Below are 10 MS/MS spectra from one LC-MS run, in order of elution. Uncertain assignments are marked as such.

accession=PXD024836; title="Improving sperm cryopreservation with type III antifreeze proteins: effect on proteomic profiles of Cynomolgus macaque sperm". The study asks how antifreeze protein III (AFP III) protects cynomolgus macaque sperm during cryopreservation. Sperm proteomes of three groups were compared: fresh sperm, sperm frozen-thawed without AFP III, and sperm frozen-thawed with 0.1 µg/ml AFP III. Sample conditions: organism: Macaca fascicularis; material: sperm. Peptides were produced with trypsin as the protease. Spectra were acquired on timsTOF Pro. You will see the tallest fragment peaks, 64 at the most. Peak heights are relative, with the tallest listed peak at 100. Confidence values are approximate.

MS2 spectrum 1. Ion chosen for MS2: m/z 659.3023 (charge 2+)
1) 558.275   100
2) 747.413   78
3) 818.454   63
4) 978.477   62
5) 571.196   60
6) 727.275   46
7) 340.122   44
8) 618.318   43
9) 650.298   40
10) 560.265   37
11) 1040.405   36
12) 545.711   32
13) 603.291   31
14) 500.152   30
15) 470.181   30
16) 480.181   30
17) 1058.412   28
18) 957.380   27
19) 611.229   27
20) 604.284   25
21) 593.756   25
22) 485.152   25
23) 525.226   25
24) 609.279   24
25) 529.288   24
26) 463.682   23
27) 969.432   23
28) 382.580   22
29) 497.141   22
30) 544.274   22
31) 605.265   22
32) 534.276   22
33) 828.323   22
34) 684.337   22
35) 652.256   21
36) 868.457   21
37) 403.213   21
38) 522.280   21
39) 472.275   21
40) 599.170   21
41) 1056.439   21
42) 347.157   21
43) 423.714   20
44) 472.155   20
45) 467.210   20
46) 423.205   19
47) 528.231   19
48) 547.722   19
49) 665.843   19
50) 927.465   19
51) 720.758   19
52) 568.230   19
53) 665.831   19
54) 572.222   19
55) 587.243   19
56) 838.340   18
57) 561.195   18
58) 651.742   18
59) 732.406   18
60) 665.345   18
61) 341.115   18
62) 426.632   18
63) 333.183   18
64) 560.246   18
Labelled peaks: y7 (747.41), y8 (818.45), y9 (978.48), y10++ (558.28), b3 (340.12), b4 (500.15), b7 (727.28), b8 (828.32), b10 (1058.41), y4-H2O (472.28), b9-H2O++ (470.18), b10-H2O (1040.41), a4 (472.16), precursor-H2O++ (650.30)
Call: DSHC[+57.0215]AGVTETLK - 0.99
Mass error: -9.9 ppm | Explained intensity: 35% | Backbone bonds with an ion: 7 of 11 | Precursor neutral mass: 1316.590 Da

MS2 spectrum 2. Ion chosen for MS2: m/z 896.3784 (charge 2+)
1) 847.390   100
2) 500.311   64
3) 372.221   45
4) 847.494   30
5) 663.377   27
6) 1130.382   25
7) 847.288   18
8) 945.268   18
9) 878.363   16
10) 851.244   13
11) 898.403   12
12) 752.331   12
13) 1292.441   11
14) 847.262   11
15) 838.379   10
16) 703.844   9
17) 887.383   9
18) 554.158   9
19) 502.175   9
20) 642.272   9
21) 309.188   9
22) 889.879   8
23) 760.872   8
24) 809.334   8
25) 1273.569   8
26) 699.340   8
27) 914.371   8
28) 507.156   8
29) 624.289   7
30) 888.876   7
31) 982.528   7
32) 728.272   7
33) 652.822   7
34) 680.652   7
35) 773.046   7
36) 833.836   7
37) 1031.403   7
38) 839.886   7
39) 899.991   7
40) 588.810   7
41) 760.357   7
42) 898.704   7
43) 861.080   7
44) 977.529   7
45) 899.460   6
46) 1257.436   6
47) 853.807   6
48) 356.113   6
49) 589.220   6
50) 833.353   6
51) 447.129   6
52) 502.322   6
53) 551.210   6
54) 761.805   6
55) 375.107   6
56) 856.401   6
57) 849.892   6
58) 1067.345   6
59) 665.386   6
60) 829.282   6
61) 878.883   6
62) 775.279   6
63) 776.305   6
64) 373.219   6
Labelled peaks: y4 (372.22), y5 (500.31), y6 (663.38), y8 (847.49), b8 (945.27), b11 (1292.44), y14-H3PO4++ (760.36), b5-H2O (502.18), b8-H3PO4 (847.29), b10-H3PO4 (1031.40), precursor-H3PO4++ (847.39), precursor-H2O++ (887.38)
Call: SSDTES[+79.9663]EEALYKPGAK - 0.45; or SSDT[+79.9663]ESEEALYKPGAK - 0.25; or S[+79.9663]SDTESEEALYKPGAK - 0.10; or SS[+79.9663]DTESEEALYKPGAK - 0.05; or another sequence or form - 0.15
Positional isomers that this scan does not fully resolve.
Precursor neutral mass: 1790.742 Da

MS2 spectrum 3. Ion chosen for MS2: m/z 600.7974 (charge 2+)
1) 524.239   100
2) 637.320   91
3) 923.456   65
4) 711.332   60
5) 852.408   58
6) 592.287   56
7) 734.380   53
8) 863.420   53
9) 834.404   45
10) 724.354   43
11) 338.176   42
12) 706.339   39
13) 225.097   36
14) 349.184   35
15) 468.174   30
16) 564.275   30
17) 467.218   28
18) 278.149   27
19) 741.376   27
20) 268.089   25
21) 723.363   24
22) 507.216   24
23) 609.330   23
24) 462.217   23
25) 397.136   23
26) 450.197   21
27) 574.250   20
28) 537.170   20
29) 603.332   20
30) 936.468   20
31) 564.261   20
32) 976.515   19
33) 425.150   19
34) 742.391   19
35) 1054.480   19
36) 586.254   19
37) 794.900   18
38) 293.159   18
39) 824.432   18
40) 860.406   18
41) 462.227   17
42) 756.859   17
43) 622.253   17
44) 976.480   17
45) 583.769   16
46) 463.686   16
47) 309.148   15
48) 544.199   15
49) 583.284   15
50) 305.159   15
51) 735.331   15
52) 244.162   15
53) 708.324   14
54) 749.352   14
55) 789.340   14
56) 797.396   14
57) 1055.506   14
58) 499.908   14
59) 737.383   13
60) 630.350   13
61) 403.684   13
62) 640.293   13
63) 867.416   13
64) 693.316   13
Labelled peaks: none
Call: no confident match
Precursor neutral mass: 1199.580 Da

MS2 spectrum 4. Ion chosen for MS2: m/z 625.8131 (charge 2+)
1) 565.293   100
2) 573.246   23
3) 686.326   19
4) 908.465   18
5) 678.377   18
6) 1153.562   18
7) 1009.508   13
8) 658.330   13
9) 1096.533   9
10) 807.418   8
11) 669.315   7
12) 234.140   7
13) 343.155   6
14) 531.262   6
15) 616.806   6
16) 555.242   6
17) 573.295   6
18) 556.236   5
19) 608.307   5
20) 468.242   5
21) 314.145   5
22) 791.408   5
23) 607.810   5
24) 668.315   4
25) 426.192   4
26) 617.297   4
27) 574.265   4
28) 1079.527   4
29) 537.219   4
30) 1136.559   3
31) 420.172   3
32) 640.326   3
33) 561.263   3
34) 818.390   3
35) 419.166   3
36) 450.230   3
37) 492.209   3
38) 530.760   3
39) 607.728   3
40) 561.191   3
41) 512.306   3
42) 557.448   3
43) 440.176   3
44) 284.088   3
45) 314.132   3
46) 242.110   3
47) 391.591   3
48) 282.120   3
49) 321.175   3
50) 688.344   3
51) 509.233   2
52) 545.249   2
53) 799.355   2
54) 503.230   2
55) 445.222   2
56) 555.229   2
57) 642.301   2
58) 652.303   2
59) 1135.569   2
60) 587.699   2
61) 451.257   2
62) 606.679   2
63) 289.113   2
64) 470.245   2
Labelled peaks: y2 (234.14), y3 (321.18), y4 (468.24), y5 (565.29), y6 (678.38), y7 (807.42), y8 (908.47), y9 (1009.51), y10 (1096.53), y11 (1153.56), b3 (242.11), b4 (343.16), b6 (573.25), b7 (686.33), y4-H2O (450.23), y10-NH3 (1079.53), b5-H2O (426.19), b6-H2O (555.24), b7-H2O (668.32), a6 (545.25), a7 (658.33), precursor-H2O++ (616.81), precursor-NH3++ (617.30), TTEI internal (445.22)
Call: PGSTTEIPFSSK - 0.99
Mass error: -5.9 ppm | Explained intensity: 69% | Backbone bonds with an ion: 10 of 11 | Precursor neutral mass: 1249.612 Da

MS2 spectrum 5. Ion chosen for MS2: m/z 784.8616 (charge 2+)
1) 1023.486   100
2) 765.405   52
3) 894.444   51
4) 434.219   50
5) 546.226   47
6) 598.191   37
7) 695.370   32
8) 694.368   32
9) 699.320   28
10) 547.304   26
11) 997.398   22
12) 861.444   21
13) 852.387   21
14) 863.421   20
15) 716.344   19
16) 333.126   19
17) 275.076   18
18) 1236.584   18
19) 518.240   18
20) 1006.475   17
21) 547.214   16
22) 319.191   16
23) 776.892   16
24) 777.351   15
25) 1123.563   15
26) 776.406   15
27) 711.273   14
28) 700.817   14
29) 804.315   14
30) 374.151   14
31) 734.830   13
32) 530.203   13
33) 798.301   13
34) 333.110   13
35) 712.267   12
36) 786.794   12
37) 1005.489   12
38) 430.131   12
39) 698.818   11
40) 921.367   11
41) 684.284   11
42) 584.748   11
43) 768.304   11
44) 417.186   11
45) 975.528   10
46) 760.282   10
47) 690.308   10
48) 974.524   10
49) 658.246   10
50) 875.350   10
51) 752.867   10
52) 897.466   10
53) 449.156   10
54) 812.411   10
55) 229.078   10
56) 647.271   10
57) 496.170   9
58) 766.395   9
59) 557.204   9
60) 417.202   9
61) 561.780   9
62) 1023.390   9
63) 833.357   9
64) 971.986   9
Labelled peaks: y3 (319.19), y4 (434.22), y5 (547.30), y6 (694.37), y7 (765.41), y8 (894.44), y9 (1023.49), y10++ (561.78), y11 (1236.58), y12++ (698.82), b3 (333.13), b5 (546.23), b7 (804.32), b8 (875.35), y4-NH3 (417.20), y9-H2O (1005.49), y9-NH3 (1006.48), y12-NH3++ (690.31), b4-NH3 (430.13), b6-NH3 (658.25), C[+57.0215]N internal (275.08)
Call: TAC[+57.0215]NVEEAFIN[+0.9840]TAK - 0.98
Mass error: -6.5 ppm | Explained intensity: 47% | Backbone bonds with an ion: 10 of 13 | Precursor neutral mass: 1567.709 Da

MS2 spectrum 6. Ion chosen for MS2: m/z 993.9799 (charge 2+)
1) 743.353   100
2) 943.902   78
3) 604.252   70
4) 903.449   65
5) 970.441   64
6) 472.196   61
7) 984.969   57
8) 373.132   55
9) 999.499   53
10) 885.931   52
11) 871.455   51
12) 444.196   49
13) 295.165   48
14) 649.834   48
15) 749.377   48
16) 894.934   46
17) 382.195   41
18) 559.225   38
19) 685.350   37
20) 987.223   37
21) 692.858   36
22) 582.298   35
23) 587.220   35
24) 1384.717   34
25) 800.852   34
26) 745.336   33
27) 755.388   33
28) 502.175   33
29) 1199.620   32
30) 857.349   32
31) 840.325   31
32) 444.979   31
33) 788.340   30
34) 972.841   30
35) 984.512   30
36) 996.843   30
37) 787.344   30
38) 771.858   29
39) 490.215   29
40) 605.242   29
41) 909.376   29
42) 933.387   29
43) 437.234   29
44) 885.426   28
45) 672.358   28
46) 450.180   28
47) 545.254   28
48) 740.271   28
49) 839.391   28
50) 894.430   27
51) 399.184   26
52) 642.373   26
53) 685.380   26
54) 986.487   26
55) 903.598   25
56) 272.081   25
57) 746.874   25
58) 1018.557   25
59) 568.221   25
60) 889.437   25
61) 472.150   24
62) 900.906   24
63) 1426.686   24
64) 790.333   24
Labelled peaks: y2 (295.17), y3 (382.20), y4 (545.25), y6 (743.35), y7 (871.46), y8 (999.50), y10 (1199.62), y13++ (749.38), b5 (490.22), b6 (604.25), b8 (788.34), b17++ (903.45), b3-H2O (272.08), b4-H2O (373.13), b5-H2O (472.20), b6-NH3 (587.22), b9-H2O (857.35), b10-H2O (970.44), b17-H2O++ (894.43), b17-NH3++ (894.93), precursor-H2O++ (984.97)
Call: SDSTVNPSSIQKPTYSLY - 0.99
Mass error: -6.5 ppm | Explained intensity: 42% | Backbone bonds with an ion: 10 of 17 | Precursor neutral mass: 1985.945 Da

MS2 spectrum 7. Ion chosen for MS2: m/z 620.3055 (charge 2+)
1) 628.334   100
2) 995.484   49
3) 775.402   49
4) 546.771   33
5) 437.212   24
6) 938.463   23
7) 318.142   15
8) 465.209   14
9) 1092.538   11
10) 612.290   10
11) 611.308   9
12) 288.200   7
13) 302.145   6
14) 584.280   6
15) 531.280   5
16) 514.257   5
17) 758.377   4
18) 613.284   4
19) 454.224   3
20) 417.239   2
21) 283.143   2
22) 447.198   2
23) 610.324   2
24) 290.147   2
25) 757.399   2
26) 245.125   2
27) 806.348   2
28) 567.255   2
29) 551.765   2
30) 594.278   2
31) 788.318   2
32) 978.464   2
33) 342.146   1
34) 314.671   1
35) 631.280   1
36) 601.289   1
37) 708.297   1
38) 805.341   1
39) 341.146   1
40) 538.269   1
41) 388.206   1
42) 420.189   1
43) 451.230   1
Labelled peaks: y2 (288.20), y3 (417.24), y4 (531.28), y5 (628.33), y5++ (314.67), y6 (775.40), y6++ (388.21), y7 (938.46), y8 (995.48), y9 (1092.54), y9++ (546.77), b2 (245.13), b3 (302.15), b4 (465.21), y4-NH3 (514.26), y5-H2O (610.32), y6-H2O (757.40), y6-NH3 (758.38), y8-NH3 (978.46), b4-H2O (447.20), b7-NH3 (806.35), a4 (437.21), precursor-H2O++ (611.31), PGY internal (318.14), PNEL internal (454.22)
Call: FPGYFPNELR - 0.99
Mass error: -9.6 ppm | Explained intensity: 90% | Backbone bonds with an ion: 8 of 9 | Precursor neutral mass: 1238.596 Da

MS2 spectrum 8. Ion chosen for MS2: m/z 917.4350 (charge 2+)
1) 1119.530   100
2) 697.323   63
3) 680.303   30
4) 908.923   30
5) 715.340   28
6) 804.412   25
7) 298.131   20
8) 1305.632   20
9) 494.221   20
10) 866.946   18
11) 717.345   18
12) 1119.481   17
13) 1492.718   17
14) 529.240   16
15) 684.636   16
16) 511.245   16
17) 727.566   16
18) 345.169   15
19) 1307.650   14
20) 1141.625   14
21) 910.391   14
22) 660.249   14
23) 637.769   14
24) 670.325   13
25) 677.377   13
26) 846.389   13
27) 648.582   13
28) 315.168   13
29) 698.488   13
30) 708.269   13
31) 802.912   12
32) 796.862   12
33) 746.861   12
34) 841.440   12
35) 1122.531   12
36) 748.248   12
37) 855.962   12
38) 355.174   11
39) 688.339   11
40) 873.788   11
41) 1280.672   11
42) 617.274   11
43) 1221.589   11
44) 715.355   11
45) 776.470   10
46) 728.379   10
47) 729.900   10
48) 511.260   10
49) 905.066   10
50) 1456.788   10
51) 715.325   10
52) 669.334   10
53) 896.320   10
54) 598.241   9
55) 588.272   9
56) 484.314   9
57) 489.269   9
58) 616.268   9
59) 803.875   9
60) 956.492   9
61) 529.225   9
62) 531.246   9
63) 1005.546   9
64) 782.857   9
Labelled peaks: y4 (489.27), y7 (804.41), y10 (1119.53), y12 (1305.63), y14++ (802.91), b4 (529.24), b5 (616.27), b6 (715.34), b6-H2O (697.32), a3 (315.17), a5 (588.27), precursor-NH3++ (908.92)
Call: N[+0.9840]NIWSVPMSEVSQVSR - 0.45; or NN[+0.9840]IWSVPMSEVSQVSR - 0.25; or another sequence or form - 0.30
Positional isomers that this scan does not fully resolve.
Precursor neutral mass: 1832.855 Da

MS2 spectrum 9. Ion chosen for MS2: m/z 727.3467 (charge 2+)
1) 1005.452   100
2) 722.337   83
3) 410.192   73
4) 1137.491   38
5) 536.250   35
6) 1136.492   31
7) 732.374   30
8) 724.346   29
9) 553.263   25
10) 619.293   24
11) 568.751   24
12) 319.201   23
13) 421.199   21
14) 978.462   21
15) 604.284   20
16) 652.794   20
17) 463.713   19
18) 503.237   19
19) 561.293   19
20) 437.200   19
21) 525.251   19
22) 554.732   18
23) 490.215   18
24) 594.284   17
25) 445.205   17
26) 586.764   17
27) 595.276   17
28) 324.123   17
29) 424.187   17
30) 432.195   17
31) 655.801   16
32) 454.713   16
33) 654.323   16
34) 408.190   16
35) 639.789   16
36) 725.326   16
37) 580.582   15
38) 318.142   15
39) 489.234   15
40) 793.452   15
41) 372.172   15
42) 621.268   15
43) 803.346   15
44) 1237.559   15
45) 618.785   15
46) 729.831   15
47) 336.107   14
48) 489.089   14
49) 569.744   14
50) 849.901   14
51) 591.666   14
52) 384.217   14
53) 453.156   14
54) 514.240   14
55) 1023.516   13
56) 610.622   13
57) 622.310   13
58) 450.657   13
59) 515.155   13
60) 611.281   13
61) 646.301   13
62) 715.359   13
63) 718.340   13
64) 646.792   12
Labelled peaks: y6 (732.37), b4 (408.19), b6 (536.25), b7 (722.34), b8++ (410.19), b9 (1005.45), b9++ (503.24), b10 (1136.49), b10++ (568.75), b12-H2O++ (652.79), precursor-H2O++ (718.34), MVS internal (318.14), PWMV internal (514.24), b10 iso1 (1137.49)
Call: AAQHGAWPWMVSL - 0.50; or another sequence or form - 0.50
Precursor neutral mass: 1452.679 Da

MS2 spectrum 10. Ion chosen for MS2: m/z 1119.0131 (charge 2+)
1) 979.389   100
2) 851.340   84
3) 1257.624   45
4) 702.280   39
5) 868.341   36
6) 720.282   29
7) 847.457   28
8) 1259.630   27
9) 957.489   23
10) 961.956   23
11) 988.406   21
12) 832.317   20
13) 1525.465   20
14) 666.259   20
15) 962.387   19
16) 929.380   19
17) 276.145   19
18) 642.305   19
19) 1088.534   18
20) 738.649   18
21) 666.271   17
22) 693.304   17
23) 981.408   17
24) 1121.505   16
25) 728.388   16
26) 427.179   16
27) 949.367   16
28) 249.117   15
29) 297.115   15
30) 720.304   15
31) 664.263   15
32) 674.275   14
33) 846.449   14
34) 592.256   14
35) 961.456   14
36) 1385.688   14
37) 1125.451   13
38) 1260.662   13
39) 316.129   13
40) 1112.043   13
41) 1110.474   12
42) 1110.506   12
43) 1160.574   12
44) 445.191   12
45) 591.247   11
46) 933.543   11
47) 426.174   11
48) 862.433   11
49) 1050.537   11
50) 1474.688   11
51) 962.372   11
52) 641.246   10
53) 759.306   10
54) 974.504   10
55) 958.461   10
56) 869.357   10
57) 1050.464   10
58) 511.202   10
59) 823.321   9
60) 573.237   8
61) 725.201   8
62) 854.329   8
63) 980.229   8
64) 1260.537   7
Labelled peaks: y7 (846.45), y8 (974.50), y9 (1160.57), y10 (1257.62), y11 (1385.69), b2 (316.13), b4 (591.25), b5 (720.30), b6 (851.34), b7 (979.39), y6-NH3 (728.39), y8-NH3 (957.49), b3-H2O (426.17), b4-H2O (573.24), b5-H2O (702.28), b7-NH3 (962.37), b4 iso1 (592.26), y7 iso1 (847.46)
Call: EWQFEMQPWQTQDLLEK picked at isotope +1 - 0.98
Explained intensity: 40% | Backbone bonds with an ion: 8 of 16 | Precursor neutral mass: 2236.012 Da (M+1 peak)